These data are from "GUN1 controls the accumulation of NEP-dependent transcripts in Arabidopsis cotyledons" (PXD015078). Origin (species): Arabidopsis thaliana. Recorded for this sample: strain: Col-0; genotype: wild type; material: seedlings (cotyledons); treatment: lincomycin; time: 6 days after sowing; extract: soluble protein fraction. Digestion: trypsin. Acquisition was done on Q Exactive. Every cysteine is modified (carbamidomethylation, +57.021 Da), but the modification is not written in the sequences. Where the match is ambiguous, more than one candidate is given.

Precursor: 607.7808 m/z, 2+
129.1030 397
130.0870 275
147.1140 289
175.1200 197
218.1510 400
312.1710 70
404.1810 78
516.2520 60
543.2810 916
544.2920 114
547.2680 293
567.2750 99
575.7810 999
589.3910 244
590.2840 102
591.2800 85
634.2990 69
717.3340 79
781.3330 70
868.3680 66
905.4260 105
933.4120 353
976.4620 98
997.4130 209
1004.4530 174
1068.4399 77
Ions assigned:
| m/z | ion |
|---|---|
| 147.1140 | y1 |
| 218.1510 | y2 |
| 547.2680 | b4 |
| 634.2990 | b5 |
| 781.3330 | b6 |
| 868.3680 | b7 |
| 997.4130 | b8 |
| 1068.4399 | b9 |
| 129.1030 | y1-H2O |
| 130.0870 | y1-NH3 |
| 717.3340 | b6-CH4SO |
| 933.4120 | b8-CH4SO |
| 1004.4530 | b9-CH4SO |
| 575.7810 | prec-CH4SO++ |
Ranked matches: {"RFQDSM(ox)SEAK": 0.99}
Modifications: oxidation on M6
Calculated mass: 1213.5397 Da
Mass error: +6.0 ppm
Backbone bonds with an ion: 6 of 9
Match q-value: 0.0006
Taxon: Arabidopsis thaliana
Order not shown by the fragments: R1-D4